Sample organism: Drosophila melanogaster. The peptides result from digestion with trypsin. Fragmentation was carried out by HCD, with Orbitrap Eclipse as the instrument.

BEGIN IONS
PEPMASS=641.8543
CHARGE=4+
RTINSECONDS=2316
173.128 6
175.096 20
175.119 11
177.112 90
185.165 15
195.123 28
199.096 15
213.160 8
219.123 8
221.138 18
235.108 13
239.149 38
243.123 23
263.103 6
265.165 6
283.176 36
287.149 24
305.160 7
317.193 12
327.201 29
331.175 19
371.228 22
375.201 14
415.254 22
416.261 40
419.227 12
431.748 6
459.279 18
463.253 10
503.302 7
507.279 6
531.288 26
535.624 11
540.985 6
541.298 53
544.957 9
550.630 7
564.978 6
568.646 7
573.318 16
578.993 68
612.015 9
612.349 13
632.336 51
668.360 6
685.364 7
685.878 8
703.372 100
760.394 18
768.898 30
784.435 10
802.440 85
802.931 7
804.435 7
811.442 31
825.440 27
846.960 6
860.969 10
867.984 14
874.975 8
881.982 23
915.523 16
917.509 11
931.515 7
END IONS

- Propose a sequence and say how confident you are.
  DFVLREFRSGKSNILVATDVAAR
ID confidence: very strong, 99%

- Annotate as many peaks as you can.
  {"175.119": "y1", "235.108": "a2", "263.103": "b2", "317.193": "y3", "416.261": "y4", "531.288": "y5", "550.630": "b14 3+", "632.336": "y6", "668.360": "b11 2+", "685.364": "y7-H2O", "703.372": "y7", "760.394": "b6", "768.898": "b13 2+", "784.435": "y8-H2O", "802.440": "y8", "825.440": "b14 2+", "881.982": "b15 2+", "915.523": "y9", "931.515": "b16 2+"}

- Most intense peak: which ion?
  m/z 703.372, ion y7, the last 7 residues (ATDVAAR), charge 1+.